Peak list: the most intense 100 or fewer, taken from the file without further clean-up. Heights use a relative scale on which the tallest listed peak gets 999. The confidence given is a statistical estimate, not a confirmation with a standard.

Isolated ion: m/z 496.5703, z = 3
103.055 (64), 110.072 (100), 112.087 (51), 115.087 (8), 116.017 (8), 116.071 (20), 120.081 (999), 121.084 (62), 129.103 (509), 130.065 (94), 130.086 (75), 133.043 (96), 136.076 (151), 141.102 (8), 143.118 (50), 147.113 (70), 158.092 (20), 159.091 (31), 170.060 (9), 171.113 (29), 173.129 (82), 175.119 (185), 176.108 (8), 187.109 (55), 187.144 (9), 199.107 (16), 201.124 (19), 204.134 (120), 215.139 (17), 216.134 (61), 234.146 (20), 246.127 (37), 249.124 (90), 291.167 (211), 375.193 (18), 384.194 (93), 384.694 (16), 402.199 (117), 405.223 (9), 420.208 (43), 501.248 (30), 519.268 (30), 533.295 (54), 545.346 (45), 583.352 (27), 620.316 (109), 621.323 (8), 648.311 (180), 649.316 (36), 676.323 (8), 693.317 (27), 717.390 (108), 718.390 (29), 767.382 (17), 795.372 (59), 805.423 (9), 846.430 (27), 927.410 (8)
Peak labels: R-NH3 immonium = 112.09, F immonium = 120.08, F immonium M+1 = 121.08, y1-H2O = 129.10, y1-NH3 = 130.09, C(cam) immonium = 133.04, y1 = 147.11, y2-H2O = 216.13, y2 = 234.15, b2 = 249.12, y3-H2O = 402.20, b3 = 405.22, y3 = 420.21, b4 = 519.27, y4 = 533.30, a5 = 620.32, a5 M+1 = 621.32, b5 = 648.31, b5 M+1 = 649.32, y5 = 693.32, a6 = 767.38, b6 = 795.37
ID: FTRNEFC(+57.02)LE(+57.02)SK (75%); else another sequence or form (25%)

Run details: Sample organism: Arabidopsis thaliana. Conditions of this sample: strain: Col-0; material: roots; treatment: naphthyl acetic acid; dose: 5 µM; time: 3 days after treatment (17 days growth); medium: 0.3x Murashige and Skoog, 1% sucrose, liquid; extract: anti-GFP co-immunoprecipitation of crosslinked microsomes. Proteolysis: trypsin. The measurements were made on Q Exactive.